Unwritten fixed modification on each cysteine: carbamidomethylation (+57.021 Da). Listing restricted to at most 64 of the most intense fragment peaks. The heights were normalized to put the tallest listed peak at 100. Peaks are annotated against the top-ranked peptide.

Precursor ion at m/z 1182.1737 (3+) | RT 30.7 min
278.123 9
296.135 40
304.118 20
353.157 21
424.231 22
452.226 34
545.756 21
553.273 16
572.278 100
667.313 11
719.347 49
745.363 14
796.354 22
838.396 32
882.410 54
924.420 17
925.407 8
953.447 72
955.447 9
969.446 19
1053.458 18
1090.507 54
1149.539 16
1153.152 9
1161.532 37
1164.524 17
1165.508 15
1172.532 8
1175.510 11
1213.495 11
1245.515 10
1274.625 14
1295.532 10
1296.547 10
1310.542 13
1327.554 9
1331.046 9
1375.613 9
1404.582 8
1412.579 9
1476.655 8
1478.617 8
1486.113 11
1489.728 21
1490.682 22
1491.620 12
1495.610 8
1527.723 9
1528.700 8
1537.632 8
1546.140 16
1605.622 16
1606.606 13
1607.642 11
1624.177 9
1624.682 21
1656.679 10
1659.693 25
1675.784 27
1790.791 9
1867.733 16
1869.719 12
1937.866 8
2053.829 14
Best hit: none found
Measured neutral mass: 3543.499 Da

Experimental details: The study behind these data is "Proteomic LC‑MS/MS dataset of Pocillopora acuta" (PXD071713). This sample is of Pocillopora acuta origin. Conditions of this sample: material: whole larvae (pool of 10); time: stage 4 settler. The protease used was trypsin. Fragment spectra were generated by HCD and measured on Q Exactive HF.